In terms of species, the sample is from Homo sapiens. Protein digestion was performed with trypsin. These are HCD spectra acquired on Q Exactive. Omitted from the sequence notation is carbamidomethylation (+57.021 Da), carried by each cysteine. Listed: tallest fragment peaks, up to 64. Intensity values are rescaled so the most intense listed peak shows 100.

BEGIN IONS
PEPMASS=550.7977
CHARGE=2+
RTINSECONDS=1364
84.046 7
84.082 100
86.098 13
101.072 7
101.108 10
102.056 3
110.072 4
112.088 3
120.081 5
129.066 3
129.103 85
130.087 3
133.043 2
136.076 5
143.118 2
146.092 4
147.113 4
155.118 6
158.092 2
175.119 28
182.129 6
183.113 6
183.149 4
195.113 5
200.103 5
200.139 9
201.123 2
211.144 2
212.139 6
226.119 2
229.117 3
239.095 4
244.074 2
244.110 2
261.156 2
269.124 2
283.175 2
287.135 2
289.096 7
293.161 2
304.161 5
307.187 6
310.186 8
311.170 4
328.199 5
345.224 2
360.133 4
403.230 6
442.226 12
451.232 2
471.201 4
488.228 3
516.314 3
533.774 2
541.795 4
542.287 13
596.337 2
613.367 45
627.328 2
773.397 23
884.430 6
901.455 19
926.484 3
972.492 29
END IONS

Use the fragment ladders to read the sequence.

The 2+ precursor ion, m/z 550.7977, has neutral mass 1099.581 Da.

The y ions, taken from the C-terminus, build up from water plus a proton (19.018):
y1 175.119: +156.101 = R
y2 304.161: +129.042 = E
y3 403.230: +99.069 = V
y4 516.314: +113.084 = L/I
y5 613.367: +97.053 = P
y6 773.397: +160.030 = C(+57.02)
y7 901.455: +128.058 = Q
y8 972.492: +71.037 = A
End of the y ladder to MH+: 128.10 = K

b ions in order from the N-terminus, measured from a proton (1.007):
b2 200.139: +199.132 = a gap (could be A + K, in either order)
b3 328.199: +128.060 = Q
b4 488.228: +160.029 = C(+57.02)
b(n) 926.484: +438.256 = an unread stretch
What remains between the final b ion and the whole peptide (MH+, less water)? 156.09 = R

The spectrum is assigned to KAQCPIVER, calculated mass 1099.581 Da. These steps cannot tell L from I.

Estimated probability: 0.99
Fragment matches: 175.119 y1+, 304.161 y2+, 403.230 y3+, 516.314 y4+, 613.367 y5+, 307.187 y5++, 773.397 y6+, 901.455 y7+, 451.232 y7++, 972.492 y8+, 200.139 b2+, 328.199 b3+, 488.228 b4+, 926.484 b8+, 158.092 y1-NH3+, 287.135 y2-NH3+, 596.337 y5-NH3+, 884.430 y7-NH3+, 442.226 y7-H2O++, 182.129 b2-H2O+, 183.113 b2-NH3+, 310.186 b3-H2O+, 311.170 b3-NH3+, 471.201 b4-NH3+, 101.108 a1+, 541.795 p-H2O++, 542.287 p-NH3++, 183.149 internal-PI-CO, 200.103 internal-AQ, 201.123 internal-VE-CO, 211.144 internal-PI, 229.117 internal-VE, 289.096 internal-QC, 360.133 internal-AQC, 84.046 imm E-H2O, 84.082 imm K-NH3, 86.098 imm L/I, 101.072 imm Q, 102.056 imm E, 112.088 imm R-NH3, 133.043 imm C(cam)